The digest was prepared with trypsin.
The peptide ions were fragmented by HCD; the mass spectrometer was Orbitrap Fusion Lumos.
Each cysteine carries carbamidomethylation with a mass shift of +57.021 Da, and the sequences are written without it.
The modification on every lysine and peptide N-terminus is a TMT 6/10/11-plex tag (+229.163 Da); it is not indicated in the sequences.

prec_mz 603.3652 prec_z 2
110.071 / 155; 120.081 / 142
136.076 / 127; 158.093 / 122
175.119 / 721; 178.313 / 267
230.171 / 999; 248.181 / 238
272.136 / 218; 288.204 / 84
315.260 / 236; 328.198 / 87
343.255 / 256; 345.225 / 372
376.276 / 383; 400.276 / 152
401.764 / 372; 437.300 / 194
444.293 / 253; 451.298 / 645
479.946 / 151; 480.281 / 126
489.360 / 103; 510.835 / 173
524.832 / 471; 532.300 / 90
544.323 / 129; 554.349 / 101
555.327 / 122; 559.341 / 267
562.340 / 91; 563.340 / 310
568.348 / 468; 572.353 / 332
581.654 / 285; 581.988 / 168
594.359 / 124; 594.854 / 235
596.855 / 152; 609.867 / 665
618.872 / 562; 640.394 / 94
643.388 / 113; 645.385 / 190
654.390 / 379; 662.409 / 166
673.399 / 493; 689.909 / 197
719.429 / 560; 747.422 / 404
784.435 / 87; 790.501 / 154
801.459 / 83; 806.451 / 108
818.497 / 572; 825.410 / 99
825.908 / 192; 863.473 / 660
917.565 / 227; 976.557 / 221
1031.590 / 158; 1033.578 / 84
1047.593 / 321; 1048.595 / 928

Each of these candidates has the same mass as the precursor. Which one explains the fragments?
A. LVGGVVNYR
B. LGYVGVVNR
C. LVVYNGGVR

(B)
Matching the b and y ions to the spectrum gives 4 for A, 12 for B and 5 for C.

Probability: 99%
Assigned peaks: 175.12 (y1 +R); 544.32 (y5); 643.39 (y6 +V); 806.45 (y7 +Y); 863.47 (y8 +G); 343.26 (b1 +L); 400.28 (b2 +G); 563.34 (b3 +Y); 662.41 (b4 +V); 719.43 (b5 +G); 818.50 (b6 +V); 917.57 (b7 +V); 158.09 (y1-17); 272.14 (y2-17); 315.26 (a1); 790.50 (a6); 594.36 (prec-18^2+); 594.85 (prec-17^2+); 136.08 (Y immonium); 230.17 (intact tag)